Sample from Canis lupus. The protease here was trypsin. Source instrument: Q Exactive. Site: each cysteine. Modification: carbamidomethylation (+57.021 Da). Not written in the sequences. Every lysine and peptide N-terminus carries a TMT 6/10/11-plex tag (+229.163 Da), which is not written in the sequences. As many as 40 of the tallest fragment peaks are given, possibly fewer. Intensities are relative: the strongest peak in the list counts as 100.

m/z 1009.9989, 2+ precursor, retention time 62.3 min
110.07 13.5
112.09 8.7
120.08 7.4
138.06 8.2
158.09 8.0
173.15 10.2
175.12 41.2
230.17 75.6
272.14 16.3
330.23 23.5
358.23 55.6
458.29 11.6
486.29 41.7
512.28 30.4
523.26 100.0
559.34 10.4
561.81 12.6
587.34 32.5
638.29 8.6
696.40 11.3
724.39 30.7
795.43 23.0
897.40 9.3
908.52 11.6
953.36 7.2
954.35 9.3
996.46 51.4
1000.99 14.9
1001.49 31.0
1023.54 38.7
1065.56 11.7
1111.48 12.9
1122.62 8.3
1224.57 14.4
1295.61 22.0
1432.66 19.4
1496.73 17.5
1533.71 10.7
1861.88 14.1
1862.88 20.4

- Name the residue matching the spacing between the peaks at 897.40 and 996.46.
  The gap equals 99.06 and corresponds to valine (V), which has a residue mass of 99.07.

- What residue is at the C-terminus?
  Arginine, i.e. R.

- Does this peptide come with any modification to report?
  No, there is none to report.

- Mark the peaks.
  [(175.12, "y1"), (523.26, "y4"), (638.29, "y5"), (897.40, "y7"), (996.46, "y8"), (1111.48, "y9"), (1224.57, "y10"), (1295.61, "y11"), (1432.66, "y12"), (1533.71, "y13"), (358.23, "b1"), (486.29, "b2"), (587.34, "b3"), (724.39, "b4"), (795.43, "b5"), (908.52, "b6"), (1023.54, "b7"), (512.28, "b7++"), (561.81, "b8++"), (1496.73, "b11"), (158.09, "y1-NH3"), (272.14, "y2-NH3"), (330.23, "a1"), (458.29, "a2"), (559.34, "a3"), (696.40, "a4"), (1000.99, "prec-H2O++"), (1001.49, "prec-NH3++"), (110.07, "H immonium"), (112.09, "R-NH3 immonium"), (120.08, "F immonium"), (230.17, "intact tag")]

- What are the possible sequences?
    QQTHALDVMQDSFNR (almost certain)